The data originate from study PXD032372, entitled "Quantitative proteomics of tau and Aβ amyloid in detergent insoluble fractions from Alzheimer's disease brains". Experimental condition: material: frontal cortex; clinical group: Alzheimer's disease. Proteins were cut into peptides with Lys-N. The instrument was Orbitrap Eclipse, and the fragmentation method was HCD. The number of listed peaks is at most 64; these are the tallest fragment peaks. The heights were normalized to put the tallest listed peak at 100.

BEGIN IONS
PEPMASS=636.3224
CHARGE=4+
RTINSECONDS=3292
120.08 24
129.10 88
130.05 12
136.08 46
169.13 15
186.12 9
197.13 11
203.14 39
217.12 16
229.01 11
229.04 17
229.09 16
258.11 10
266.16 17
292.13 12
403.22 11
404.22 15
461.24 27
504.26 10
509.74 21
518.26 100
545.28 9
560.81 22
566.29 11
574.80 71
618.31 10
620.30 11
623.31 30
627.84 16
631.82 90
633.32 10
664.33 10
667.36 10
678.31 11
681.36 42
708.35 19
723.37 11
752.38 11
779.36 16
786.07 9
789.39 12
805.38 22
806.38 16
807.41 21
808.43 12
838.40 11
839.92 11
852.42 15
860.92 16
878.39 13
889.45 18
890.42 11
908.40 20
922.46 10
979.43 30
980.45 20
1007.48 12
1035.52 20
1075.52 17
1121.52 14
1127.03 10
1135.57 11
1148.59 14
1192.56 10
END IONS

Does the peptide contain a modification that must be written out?
No reportable modification.

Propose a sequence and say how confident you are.
KHHAAYVNNLNVTEEKYQEALA (prob. 0.99)

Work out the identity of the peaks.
[(203.14, "y(2) +LA"), (805.38, "y(21)^3"), (266.16, "b(2) +KH"), (403.22, "b(3) +H"), (708.35, "b(6) +AAY"), (404.22, "b(7)^2 +V"), (461.24, "b(8)^2 +N"), (1035.52, "b(9) +N"), (518.26, "b(9)^2"), (1148.59, "b(10) +L"), (574.80, "b(10)^2"), (631.82, "b(11)^2 +N"), (681.36, "b(12)^2 +V"), (860.92, "b(15)^2 +TEE"), (509.74, "b(9)-17^2"), (566.29, "b(10)-17^2"), (623.31, "b(11)-17^2"), (723.37, "b(13)-17^2"), (852.42, "b(15)-17^2"), (229.09, "NN internal"), (258.11, "QE internal"), (292.13, "YQ internal"), (136.08, "imm. Y")]

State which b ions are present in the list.
b2, b3, b6, b7, b8, b9, b10, b11, b12 and b15.

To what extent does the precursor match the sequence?
We calculate m/z 636.3226, so the error is -0.3 ppm.

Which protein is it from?
Superoxide dismutase [Mn], mitochondrial (SOD2, P04179), residues 53 to 74.

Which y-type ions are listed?
y2 and y21.